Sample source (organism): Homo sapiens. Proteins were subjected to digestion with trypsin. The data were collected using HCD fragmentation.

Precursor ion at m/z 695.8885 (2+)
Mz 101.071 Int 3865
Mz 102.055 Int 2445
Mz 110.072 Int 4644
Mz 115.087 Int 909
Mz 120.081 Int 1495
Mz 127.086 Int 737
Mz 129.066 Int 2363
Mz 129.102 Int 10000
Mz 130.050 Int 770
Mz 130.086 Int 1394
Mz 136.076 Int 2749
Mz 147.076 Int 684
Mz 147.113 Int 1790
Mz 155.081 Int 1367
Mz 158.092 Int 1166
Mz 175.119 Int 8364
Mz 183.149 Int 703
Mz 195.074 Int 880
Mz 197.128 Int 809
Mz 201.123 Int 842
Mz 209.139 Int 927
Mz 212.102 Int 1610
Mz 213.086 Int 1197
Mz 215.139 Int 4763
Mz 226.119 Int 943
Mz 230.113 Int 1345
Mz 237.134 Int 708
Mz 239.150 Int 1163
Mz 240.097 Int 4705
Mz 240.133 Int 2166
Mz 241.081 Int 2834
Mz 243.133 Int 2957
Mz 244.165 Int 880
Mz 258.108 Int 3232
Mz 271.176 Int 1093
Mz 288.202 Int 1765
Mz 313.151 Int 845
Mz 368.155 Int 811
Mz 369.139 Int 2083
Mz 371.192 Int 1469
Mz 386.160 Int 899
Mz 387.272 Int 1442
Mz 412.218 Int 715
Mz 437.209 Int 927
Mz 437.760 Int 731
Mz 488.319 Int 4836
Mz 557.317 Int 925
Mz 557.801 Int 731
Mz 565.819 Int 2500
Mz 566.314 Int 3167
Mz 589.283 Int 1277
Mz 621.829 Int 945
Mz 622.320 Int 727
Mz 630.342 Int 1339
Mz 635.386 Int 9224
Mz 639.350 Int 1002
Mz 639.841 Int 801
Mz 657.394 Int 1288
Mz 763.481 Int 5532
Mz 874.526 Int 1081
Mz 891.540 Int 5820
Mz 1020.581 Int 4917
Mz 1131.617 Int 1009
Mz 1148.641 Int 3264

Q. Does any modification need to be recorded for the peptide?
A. The answer is no.

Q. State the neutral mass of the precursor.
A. Take the m/z, subtract 1.00728, multiply what remains by 2, and you get 1389.762 Da.

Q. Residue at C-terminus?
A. Arginine (R).

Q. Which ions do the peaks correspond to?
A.
- 175.119: y(1)
- 288.202: y(2)
- 387.272: y(3)
- 488.319: y(4)
- 635.386: y(5)
- 763.481: y(6)
- 891.540: y(7)
- 1020.581: y(8)
- 1148.641: y(9)
- 639.350: y(10)^2
- 243.133: b(2)
- 371.192: b(3)
- 158.092: y(1)-NH3
- 271.176: y(2)-NH3
- 437.760: y(7)-NH3^2
- 1131.617: y(9)-NH3
- 565.819: y(9)-H2O^2
- 566.314: y(9)-NH3^2
- 630.342: y(10)-H2O^2
- 215.139: a(2)
- 201.123: int TV
- 230.113: int EQ-CO
- 240.097: int EQ-H2O
- 258.108: int EQ
- 101.071: immonium Q
- 102.055: immonium E
- 120.081: immonium F

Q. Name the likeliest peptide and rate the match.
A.
  IEQEQKFTVIR - probable
  IEQEQKFSIIR - unlikely
The evidence is split between these peptides.

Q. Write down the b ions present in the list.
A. b2 and b3.

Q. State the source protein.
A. Plasma membrane calcium-transporting ATPase 3 (ATP2B3, Q16720), residues 189 to 199 (not unique: other genes encoding it, 1).